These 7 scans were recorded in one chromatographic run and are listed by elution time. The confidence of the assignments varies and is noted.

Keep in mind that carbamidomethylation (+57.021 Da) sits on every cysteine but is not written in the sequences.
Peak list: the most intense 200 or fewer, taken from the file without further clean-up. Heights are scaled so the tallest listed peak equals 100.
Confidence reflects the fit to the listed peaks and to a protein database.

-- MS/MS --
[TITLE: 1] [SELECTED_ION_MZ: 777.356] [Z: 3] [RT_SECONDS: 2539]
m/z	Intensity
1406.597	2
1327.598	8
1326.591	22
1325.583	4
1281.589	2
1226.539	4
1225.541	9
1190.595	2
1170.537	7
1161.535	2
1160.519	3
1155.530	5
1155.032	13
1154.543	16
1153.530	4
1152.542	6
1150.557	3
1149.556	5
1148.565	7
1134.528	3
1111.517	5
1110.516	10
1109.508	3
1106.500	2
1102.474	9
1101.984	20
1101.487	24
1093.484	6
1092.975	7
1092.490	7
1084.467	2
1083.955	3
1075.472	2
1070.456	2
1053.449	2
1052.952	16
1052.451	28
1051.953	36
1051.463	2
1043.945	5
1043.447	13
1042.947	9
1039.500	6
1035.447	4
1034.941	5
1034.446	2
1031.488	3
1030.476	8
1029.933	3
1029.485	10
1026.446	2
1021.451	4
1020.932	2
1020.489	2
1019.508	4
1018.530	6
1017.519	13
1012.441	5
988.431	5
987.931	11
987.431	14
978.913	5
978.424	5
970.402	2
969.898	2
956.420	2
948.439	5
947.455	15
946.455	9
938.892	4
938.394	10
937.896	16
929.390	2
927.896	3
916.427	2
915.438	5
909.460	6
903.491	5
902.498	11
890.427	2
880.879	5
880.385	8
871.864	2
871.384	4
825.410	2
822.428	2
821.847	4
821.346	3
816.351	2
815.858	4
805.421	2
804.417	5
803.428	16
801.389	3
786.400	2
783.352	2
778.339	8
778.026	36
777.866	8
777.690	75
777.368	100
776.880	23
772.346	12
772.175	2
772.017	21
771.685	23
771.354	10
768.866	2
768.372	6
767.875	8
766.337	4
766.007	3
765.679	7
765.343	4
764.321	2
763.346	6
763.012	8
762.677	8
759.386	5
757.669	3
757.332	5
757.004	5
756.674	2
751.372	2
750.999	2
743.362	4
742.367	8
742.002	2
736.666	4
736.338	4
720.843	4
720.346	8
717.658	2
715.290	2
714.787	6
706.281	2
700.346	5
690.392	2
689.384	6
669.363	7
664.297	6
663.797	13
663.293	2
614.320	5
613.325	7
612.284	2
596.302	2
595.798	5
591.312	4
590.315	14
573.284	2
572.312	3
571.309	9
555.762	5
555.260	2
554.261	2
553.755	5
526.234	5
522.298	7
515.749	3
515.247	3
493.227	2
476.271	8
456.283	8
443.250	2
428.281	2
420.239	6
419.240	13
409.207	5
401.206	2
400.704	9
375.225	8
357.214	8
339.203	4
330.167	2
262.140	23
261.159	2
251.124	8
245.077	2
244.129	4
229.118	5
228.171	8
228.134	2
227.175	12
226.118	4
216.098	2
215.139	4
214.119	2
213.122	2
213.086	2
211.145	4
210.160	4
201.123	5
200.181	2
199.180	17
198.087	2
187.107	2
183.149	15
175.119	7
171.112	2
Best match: KVEVDETNNMMDVNVNTLDK with a sodium ion in place of a proton (+21.982 Da); the site is not settled [0.90]
Annotated peaks: y18 2+ (1051.95), y18 2+ isotope (1052.45), y19 2+ (1101.49), p-NH3 3+ (771.69), y2 (262.14), p-NH3 3+ isotope (772.02), y19 2+ isotope (1101.98), y7 (803.43), y18 2+ 2nd isotope (1052.95), y16 2+ (937.90), y17 2+ (987.43), y5 (590.32), y18-NH3 2+ (1043.45), p-NH3 3+ 2nd isotope (772.35), y8 (902.50), y17 2+ isotope (987.93), b9 (1029.49), p-H2O 3+ (771.35), y16 2+ isotope (938.39), b5 (571.31), y18-H2O 2+ (1042.95), y3 (375.23), y4 (476.27), b2 (228.17), y15 2+ (880.39), b3 (357.21), b4 (456.28), b19 2+ (1092.49), y10 (1170.54), y19-NH3 2+ (1092.98), y9 (1039.50), y6 (689.38), y19-NH3 2+ isotope (1093.48), y10-H2O (1152.54), b12 2+ (714.79), b17 2+ (978.42), internal VE-CO (201.12), y18-NH3 2+ isotope (1043.95), internal VE (229.12), b8 (915.44), y15 2+ isotope (880.88), b6 (700.35), y17 2+ 2nd isotope (988.43), y17-NH3 2+ (978.91), y14 2+ (815.86), b3-H2O (339.20), b14 2+ isotope (821.85), b2-NH3 (211.15), y16 2+ 2nd isotope (938.89), internal TL (215.14), y13 2+ (765.34), y15-H2O 2+ (871.38), b2-H2O (210.16), y2-H2O (244.13), y10-NH3 (1153.53), b7 (801.39), b10 (1160.52), b16 2+ (927.90), b19-NH3 2+ (1083.96), b9 2+ (515.25), b14 2+ (821.35), b5 isotope (572.31), b9 2+ isotope (515.75), y16-NH3 2+ (929.39), internal TLD (330.17), internal VN (214.12), b12 2+ isotope (715.29), b18-NH3 2+ (1026.45), y5-NH3 (573.28), y7-NH3 (786.40), y18 2+ 3rd isotope (1053.45), internal DE (245.08), y6 isotope (690.39), b12-NH3 2+ (706.28), internal TN-H2O (198.09), internal TN (216.10), y15-NH3 2+ (871.86), b13 2+ (764.32)

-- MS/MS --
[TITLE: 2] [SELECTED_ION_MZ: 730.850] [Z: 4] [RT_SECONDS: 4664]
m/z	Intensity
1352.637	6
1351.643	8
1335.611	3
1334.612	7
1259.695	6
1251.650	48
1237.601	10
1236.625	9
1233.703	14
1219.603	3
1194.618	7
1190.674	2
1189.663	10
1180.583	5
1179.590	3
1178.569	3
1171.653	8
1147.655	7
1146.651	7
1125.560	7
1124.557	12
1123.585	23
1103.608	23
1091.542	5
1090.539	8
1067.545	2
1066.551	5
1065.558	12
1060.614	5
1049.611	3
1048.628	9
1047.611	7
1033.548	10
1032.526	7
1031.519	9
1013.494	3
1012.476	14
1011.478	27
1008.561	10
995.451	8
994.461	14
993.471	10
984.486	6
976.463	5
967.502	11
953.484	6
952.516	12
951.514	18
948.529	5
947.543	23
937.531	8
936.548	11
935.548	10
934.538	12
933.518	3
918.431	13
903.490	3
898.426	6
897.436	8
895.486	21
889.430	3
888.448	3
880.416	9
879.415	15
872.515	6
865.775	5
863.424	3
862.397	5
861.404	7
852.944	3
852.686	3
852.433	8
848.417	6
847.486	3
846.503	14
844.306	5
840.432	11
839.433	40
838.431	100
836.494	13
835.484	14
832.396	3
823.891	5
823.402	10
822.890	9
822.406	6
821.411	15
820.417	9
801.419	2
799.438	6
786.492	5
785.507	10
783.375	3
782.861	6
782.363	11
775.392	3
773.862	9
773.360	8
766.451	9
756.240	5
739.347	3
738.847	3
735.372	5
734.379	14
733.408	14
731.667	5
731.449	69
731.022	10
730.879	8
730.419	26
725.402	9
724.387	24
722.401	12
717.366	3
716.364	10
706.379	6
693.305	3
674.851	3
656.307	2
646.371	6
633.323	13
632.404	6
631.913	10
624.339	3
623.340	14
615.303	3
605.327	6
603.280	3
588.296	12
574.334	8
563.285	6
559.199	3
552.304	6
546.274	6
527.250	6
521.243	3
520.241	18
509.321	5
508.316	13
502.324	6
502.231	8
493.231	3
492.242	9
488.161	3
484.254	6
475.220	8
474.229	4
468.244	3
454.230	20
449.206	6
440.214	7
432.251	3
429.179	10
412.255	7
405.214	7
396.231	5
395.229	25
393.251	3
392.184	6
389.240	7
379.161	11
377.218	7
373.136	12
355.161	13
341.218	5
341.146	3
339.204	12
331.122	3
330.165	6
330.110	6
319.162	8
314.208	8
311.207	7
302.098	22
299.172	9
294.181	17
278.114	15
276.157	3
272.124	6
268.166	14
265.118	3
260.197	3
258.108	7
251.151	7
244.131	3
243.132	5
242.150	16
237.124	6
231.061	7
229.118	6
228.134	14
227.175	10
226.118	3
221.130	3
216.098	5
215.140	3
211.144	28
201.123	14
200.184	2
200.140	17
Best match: AGLYDITYNIAADDAN[Deamidated]GNNINTDLTFK with an M+2 precursor [0.75]; alternatively AGLYDITYNIAADDANGN[Deamidated]NINTDLTFK with an M+2 precursor [0.10]
Annotated peaks under the best match: y7 (838.43), y7 isotope (839.43), b9 (1011.48), y3 (395.23), y6 (724.39), internal ADD (302.10), y8 (951.51), b5 (520.24), y2 (294.18), b3 (242.15), y7-NH3 (821.41), b7 (734.38), b9 isotope (1012.48), y5 (623.34), b9-NH3 (994.46), y4 (508.32), b6 (633.32), y8 isotope (952.52), y9 (1065.56), b10 (1124.56), internal AADD (373.14), y7 2nd isotope (840.43), internal TYN (379.16), b9-H2O (993.47), b7-H2O (716.36), y11 (1236.63), y7-H2O (820.42), a5 (492.24), internal NIA (299.17), y12 (1351.64), b5-H2O (502.23), b8 (897.44), y3-H2O (377.22), internal AAD (258.11), b4 (405.21), y12-NH3 (1334.61), b10 isotope (1125.56), y12 isotope (1352.64), internal LYD (392.18), internal GLYD (449.21), internal DIT (330.17), y5-H2O (605.33), y6-H2O (706.38), y3 isotope (396.23), y4 isotope (509.32), b5 isotope (521.24), y5 isotope (624.34), internal YDIT (493.23), y12-NH3 isotope (1335.61), y11-NH3 (1219.60), b7-H2O isotope (717.37), b11-NH3 (1178.57)

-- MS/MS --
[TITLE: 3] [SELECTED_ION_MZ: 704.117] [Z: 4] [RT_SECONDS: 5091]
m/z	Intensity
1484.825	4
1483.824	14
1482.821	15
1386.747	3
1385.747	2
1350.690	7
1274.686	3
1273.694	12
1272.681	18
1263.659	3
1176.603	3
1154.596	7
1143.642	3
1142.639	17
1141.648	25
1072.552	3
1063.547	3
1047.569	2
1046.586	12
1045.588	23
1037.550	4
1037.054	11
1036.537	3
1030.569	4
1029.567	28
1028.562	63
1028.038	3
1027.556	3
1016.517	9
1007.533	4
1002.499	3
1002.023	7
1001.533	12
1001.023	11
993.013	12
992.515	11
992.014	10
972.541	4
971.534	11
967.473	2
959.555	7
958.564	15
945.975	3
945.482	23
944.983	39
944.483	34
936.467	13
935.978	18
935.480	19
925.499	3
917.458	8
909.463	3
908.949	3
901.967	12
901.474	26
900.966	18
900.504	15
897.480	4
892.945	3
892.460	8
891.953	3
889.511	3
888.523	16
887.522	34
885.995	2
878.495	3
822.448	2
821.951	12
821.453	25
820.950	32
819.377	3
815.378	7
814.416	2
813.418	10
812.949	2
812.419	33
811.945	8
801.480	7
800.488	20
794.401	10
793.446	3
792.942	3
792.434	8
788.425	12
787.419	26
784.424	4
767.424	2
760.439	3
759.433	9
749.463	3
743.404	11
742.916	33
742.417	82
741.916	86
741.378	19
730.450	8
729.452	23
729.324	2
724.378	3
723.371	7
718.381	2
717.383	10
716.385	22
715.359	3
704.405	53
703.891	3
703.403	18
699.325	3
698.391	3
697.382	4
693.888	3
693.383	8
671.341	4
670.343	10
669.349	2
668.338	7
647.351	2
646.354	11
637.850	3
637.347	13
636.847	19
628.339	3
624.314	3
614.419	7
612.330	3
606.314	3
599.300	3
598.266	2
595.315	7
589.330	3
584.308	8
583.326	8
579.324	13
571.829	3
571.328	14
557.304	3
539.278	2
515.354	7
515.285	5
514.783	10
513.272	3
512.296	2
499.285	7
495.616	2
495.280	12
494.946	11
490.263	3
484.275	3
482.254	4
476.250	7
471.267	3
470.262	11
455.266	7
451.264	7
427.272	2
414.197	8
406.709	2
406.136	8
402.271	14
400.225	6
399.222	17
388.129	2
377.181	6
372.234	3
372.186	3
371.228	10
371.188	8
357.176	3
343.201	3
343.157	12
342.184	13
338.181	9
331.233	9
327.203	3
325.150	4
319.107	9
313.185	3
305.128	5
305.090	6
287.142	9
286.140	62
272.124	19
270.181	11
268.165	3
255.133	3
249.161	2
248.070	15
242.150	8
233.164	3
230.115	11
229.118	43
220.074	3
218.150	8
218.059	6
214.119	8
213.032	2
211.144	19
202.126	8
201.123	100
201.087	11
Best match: DLGLAEAAALSCGTPLMLGALAHQIYR with an M+1 precursor [0.99]
Annotated peaks: a2 (201.12), y13 2+ (741.92), y13 2+ isotope (742.42), y9 (1028.56), b3 (286.14), b2 (229.12), y17 2+ isotope (944.98), y17 2+ (944.48), y13 2+ 2nd isotope (742.92), b9 (812.42), y15 2+ (820.95), y9 isotope (1029.57), y16 2+ isotope (901.47), y6 (787.42), y10 (1141.65), y15 2+ isotope (821.45), y17 2+ 2nd isotope (945.48), y5 (716.39), internal AEA (272.12), internal PL (211.14), y11 2+ (636.85), y17-H2O 2+ (935.48), b8 (741.38), y11 (1272.68), y17-H2O 2+ isotope (935.98), y16 2+ (900.97), b4 (399.22), internal SC (248.07), y13 (1482.82), y7 (900.50), y10 2+ (571.33), y13 isotope (1483.82), y11 2+ isotope (637.35), y4 (579.32), internal PLM (342.18), y6 isotope (788.43), y15 2+ 2nd isotope (821.95), y11 isotope (1273.69), y13 3+ isotope (495.28), y18 2+ isotope (1001.53), y18-H2O 2+ 2nd isotope (993.01), internal AE (201.09), b5 (470.26), y18 2+ (1001.02), y18-H2O 2+ isotope (992.52), y13 3+ (494.95), y8 (971.53), b9 isotope (813.42), b7 (670.34), a4 (371.23), y9 2+ (514.78), b9-H2O (794.40), y18-H2O 2+ (992.01), y5 isotope (717.38), y2 (338.18), b3 isotope (287.14), internal CGT (319.11), internal QI (242.15), y12 2+ (693.38), y14 2+ (792.43), a2 isotope (202.13), internal SCGT (406.14), internal PLMLGA (583.33), internal AAA (214.12), y15-H2O 2+ (811.95), y16-NH3 2+ (892.46), internal PLML (455.27), b8-H2O (723.37), y3 (451.26), b4 isotope (400.23), internal SCG (305.09), internal CG (218.06), y9 2+ isotope (515.29), y9 2nd isotope (1030.57), a9 (784.42), y8 isotope (972.54), y13 2nd isotope (1484.83), b7 isotope (671.34), y19-NH3 2+ (1028.04), y19 2+ (1036.54), internal AAAL (327.20), b6 (599.30), a4 isotope (372.23), y11-NH3 2+ (628.34), b8-H2O isotope (724.38), y10 2+ isotope (571.83), b5 isotope (471.27), y11 2+ 2nd isotope (637.85), y20-NH3 2+ (1063.55), internal SC-CO (220.07), y12 2+ isotope (693.89), y14 2+ 2nd isotope (793.45), y16-H2O 2+ (891.95), b10 (925.50), y14 2+ isotope (792.94), internal GALA (313.19), y15 2+ 3rd isotope (822.45), y5 2nd isotope (718.38), b9 2nd isotope (814.42), y13 3+ 2nd isotope (495.62)

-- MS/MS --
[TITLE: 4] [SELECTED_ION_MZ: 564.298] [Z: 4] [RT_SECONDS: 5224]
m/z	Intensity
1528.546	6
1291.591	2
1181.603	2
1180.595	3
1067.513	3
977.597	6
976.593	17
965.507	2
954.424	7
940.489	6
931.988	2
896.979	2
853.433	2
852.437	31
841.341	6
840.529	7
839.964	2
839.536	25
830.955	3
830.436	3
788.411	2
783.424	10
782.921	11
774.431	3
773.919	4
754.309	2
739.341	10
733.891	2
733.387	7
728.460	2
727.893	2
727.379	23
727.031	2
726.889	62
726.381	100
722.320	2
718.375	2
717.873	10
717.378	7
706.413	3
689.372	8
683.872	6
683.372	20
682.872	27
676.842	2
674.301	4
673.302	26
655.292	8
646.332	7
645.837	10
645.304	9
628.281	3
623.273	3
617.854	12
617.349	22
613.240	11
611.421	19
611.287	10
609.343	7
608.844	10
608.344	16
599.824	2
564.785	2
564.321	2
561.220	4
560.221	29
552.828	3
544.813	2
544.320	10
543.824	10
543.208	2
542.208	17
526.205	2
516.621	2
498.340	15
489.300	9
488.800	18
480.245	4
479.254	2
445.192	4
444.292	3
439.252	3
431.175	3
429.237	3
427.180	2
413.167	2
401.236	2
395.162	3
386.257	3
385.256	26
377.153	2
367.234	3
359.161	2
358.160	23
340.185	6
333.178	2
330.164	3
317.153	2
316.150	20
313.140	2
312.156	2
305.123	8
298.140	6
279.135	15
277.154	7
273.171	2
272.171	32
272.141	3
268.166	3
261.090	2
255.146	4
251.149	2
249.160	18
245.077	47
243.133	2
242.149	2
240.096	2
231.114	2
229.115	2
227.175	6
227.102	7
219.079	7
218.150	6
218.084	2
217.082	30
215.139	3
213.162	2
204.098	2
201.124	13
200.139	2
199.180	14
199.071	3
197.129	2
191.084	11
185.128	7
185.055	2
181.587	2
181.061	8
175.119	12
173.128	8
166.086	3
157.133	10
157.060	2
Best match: DEISDLLSM[Oxidation]EQHIDLIIPR with an M+1 precursor [0.90]
Annotated peaks: b2 (245.08), y2 (272.17), a2 (217.08), b5 (560.22), y3 (385.26), b6 (673.30), y7 (839.54), b3 (358.16), y10 2+ (617.35), internal ISD (316.15), y5 (611.42), y8 2+ (488.80), y8 (976.59), b5-H2O (542.21), y10-H2O 2+ (608.34), y4 (498.34), internal LL-CO (199.18), internal IS (201.12), y10 2+ isotope (617.85), y1 (175.12), y9-NH3 2+ (544.32), y10-H2O 2+ isotope (608.84), y9-H2O 2+ (543.82), y8 2+ isotope (489.30), a6 (645.30), b6-H2O (655.29), internal IS-CO (173.13), y10-H2O 2+ 2nd isotope (609.34), internal ISD-H2O (298.14), internal LL (227.18), y8 isotope (977.60), b4 (445.19), y2-NH3 (255.15), b5 isotope (561.22), b6 isotope (674.30), internal ISDL (429.24), y3 isotope (386.26), a3 (330.16), internal EI-CO (215.14), y9 2+ (552.83), a2 isotope (218.08), internal EI (243.13), b4-H2O (427.18), b5-H2O isotope (543.21), b3 isotope (359.16), internal ISD isotope (317.15), internal HI (251.15)

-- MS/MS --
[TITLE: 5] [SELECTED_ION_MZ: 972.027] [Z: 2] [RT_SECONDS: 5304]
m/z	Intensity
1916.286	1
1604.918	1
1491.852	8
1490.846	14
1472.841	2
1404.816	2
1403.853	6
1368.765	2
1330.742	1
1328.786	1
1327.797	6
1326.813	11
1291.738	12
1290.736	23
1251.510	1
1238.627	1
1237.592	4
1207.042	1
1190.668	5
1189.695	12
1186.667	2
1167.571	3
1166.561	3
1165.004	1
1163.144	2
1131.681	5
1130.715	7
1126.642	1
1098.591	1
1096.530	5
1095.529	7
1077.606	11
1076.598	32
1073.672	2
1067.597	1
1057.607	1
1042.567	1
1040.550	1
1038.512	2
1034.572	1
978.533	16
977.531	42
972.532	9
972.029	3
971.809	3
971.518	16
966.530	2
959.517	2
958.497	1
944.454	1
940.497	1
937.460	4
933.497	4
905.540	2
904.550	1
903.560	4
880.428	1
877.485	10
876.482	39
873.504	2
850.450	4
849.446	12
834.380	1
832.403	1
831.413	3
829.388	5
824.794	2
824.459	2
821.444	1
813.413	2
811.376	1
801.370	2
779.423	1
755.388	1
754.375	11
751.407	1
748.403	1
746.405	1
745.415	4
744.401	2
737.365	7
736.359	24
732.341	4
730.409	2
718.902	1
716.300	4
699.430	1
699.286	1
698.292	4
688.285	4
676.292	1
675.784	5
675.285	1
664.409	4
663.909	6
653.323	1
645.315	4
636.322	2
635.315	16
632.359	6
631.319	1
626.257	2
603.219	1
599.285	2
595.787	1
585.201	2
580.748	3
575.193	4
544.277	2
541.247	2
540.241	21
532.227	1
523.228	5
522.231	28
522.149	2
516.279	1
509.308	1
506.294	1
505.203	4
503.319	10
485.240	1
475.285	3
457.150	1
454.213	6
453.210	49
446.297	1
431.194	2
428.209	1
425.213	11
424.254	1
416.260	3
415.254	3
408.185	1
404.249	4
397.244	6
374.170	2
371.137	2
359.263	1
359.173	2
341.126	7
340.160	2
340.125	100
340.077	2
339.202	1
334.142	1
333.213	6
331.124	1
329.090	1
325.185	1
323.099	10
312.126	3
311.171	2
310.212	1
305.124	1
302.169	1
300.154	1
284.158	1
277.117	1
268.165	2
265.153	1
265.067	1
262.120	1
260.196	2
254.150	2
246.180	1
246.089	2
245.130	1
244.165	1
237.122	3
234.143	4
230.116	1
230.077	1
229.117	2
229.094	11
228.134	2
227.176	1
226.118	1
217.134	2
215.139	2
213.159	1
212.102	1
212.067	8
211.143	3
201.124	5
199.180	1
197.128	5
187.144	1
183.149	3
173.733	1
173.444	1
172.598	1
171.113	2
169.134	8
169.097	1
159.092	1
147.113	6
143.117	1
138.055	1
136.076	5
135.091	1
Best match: NNQ[Ammonia-loss]ISLTLVTPFEGLSVK [0.60]; alternatively N[Ammonia-loss]NQISLTLVTPFEGLSVK [0.05]; alternatively NN[Ammonia-loss]QISLTLVTPFEGLSVK [0.05]
Annotated peaks under the best match: b3 (340.13), b4 (453.21), y9 (977.53), y8 (876.48), y10 (1076.60), b5-H2O (522.23), b7-H2O (736.36), y12 (1290.74), b5 (540.24), b6-H2O (635.32), y9 isotope (978.53), y14 (1490.85), b8-H2O (849.45), y12 isotope (1291.74), b2 (229.09), b7 (754.38), y10 isotope (1077.61), a4 (425.21), y8 isotope (877.49), b3-NH3 (323.10), y5 (503.32), b2-NH3 (212.07), y14 isotope (1491.85), b3 isotope (341.13), b7-H2O isotope (737.37), b4 isotope (454.21), y3 (333.21), y6 (632.36), y1 (147.11), internal LT-H2O (197.13), internal IS (201.12), b8-H2O isotope (850.45), p 2+ (972.03), internal ISLT (415.25), a3 (312.13), internal LT (215.14), internal PF-CO (217.13), internal PFEG (431.19), b6-H2O isotope (636.32), y9-H2O (959.52), y14-H2O (1472.84), b5 isotope (541.25), internal GL (171.11), internal PFE (374.17), internal PFEGL (544.28), b9 (966.53), internal PF (245.13), internal EGL (300.15), internal GL-CO (143.12), internal SLT (302.17), b6 (653.32), internal FE (277.12), y7 (779.42), internal FEG (334.14), internal LT-CO (187.14), internal LV (213.16), y2 (246.18), y4 (446.30)

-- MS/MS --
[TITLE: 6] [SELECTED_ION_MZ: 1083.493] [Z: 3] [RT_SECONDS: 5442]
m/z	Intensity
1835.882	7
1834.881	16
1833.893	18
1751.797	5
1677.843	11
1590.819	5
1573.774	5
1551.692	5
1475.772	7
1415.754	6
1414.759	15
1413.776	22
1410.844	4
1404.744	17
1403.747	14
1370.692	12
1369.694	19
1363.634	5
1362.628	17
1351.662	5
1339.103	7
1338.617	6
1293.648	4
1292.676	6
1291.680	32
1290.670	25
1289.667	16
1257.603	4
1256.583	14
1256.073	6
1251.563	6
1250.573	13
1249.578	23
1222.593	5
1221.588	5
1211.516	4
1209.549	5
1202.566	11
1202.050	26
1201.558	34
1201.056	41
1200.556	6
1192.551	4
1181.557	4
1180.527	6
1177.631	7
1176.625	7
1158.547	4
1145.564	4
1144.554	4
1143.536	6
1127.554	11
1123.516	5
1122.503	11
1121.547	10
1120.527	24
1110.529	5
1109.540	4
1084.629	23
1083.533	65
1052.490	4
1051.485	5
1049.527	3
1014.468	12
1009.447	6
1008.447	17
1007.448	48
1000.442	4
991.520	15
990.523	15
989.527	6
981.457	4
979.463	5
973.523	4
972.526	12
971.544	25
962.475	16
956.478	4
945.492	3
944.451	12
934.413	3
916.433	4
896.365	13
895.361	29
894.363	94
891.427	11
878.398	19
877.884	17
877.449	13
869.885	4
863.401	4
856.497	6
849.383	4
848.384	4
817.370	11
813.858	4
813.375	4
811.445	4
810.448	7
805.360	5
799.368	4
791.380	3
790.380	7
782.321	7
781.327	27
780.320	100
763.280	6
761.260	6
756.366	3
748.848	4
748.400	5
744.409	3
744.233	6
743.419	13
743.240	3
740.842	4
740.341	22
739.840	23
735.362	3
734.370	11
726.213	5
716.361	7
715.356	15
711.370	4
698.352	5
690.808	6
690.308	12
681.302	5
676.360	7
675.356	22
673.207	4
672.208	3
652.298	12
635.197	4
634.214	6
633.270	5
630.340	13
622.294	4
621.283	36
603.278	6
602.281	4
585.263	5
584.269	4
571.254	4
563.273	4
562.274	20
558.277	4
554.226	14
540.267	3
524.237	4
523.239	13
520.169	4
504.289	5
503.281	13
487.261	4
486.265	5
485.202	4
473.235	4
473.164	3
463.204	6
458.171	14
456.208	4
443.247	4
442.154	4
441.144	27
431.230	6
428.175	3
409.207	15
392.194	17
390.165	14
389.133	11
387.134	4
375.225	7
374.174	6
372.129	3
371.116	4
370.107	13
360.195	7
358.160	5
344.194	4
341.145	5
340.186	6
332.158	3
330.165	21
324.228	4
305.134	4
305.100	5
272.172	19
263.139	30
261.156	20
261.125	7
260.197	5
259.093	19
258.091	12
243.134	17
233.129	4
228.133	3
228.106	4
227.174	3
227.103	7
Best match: IVM[Oxidation]AMIDTACSSTVEEMLELLNPCMMNK with an M+1 precursor [0.98]
Annotated peaks: y6 (780.32), y7 (894.36), y8 (1007.45), y7 isotope (895.36), y6 isotope (781.33), y9 (1120.53), y10 (1249.58), b6 (675.36), internal IDT (330.17), y2 (261.16), b5 (562.27), y3 (392.19), y8 isotope (1008.45), b9 (962.48), y10 isotope (1250.57), y7 2nd isotope (896.37), y4 (523.24), b9-H2O (944.45), internal PCM (389.13), b8 (891.43), b10 (1122.50), b7 (790.38), b3 (360.20), b6 isotope (676.36), y8 2nd isotope (1009.45), b4 (431.23), internal M[Oxidation]AMI (463.20), internal PCMMN (634.21), internal EML (374.17), y6-NH3 (763.28), b11 (1209.55), b10 isotope (1123.52), y14 (1751.80), internal VEE (358.16), internal PCMM (520.17), y4 isotope (524.24), b5 isotope (563.27), internal MLEL (487.26), b7 isotope (791.38)

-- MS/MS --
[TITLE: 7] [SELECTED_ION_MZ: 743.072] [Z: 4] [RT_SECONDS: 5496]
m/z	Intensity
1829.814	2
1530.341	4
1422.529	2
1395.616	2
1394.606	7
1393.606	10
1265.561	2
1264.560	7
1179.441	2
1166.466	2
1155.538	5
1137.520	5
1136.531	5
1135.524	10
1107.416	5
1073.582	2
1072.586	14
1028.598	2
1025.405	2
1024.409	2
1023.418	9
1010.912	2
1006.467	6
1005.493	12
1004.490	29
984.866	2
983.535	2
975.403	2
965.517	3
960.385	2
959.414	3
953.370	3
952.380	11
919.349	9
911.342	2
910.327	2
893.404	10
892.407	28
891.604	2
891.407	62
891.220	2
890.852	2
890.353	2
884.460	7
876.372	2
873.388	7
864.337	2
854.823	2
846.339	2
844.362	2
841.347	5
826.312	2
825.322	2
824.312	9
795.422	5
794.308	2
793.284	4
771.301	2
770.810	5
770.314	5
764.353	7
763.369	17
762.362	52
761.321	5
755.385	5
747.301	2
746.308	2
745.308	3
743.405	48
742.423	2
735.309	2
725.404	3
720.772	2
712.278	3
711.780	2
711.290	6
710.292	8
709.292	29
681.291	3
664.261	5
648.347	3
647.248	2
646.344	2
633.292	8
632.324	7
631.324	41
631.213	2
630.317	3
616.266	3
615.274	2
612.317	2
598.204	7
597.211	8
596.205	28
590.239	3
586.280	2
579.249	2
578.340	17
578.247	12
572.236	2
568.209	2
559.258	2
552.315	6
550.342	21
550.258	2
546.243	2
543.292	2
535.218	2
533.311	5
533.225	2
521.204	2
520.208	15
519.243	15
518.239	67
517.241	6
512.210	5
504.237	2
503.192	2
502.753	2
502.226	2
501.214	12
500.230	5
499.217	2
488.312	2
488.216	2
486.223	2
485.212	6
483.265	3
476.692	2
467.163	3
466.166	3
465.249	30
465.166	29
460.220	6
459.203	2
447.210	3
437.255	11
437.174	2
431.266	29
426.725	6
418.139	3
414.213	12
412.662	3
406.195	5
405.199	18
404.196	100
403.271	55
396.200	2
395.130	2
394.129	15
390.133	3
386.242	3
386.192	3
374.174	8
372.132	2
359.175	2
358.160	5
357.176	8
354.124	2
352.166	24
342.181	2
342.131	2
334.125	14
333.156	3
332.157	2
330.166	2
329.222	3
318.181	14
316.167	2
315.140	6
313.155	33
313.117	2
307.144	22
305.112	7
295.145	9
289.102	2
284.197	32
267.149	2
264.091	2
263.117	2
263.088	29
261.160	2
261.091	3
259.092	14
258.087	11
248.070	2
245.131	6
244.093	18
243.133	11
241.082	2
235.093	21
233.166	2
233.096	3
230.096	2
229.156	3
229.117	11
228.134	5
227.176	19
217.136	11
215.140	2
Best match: MMMAMIDQACSSTVEEM[Oxidation]LEMLNPCK with an M+3 precursor [0.90]
Annotated peaks: y3 (404.20), y4 (518.24), y7 (891.41), y6 (762.36), y5 (631.32), b6 (709.29), b4 (465.17), b2 (263.09), y8 (1004.49), y7 isotope (892.41), b5 (596.21), y2 (307.14), a2 (235.09), y3 isotope (405.20), internal DQ (244.09), y6 isotope (763.37), b3 (394.13), y4 isotope (519.24), internal MMA (334.13), internal EE (259.09), y4-NH3 (501.21), y8 isotope (1005.49), internal LE (243.13), internal ID (229.12), internal MI-CO (217.14), b8 (952.38), y7 2nd isotope (893.40), b7 (824.31), b9 (1023.42), b6 isotope (710.29), b5 isotope (597.21), internal LEM (374.17), internal IDQ (357.18), y7-H2O (873.39), y5 isotope (632.32), internal MI (245.13), b6 2nd isotope (711.29), internal LN (228.13), y4-H2O (500.23), internal VEE (358.16), b4 isotope (466.17), a6 (681.29), internal EM (261.09), internal MAMI (447.21), internal EM-CO (233.10), internal NPC (372.13), internal MIDQ (488.22), internal LE-CO (215.14), internal EE-H2O (241.08), internal TVE (330.17), y8 2+ (502.75), b7 isotope (825.32), internal CS (248.07), b2 isotope (264.09), b3 isotope (395.13), internal MLN (359.18), y5 2+ (316.17), a4 (437.17), a5 (568.21)

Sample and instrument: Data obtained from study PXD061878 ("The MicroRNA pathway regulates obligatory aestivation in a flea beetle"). Taxon: Psylliodes chrysocephalus. Sample conditions: material: whole body, adult females (pool of 4). Enzyme used for proteolysis: trypsin. Fragmentation was carried out by HCD, with Q Exactive as the instrument.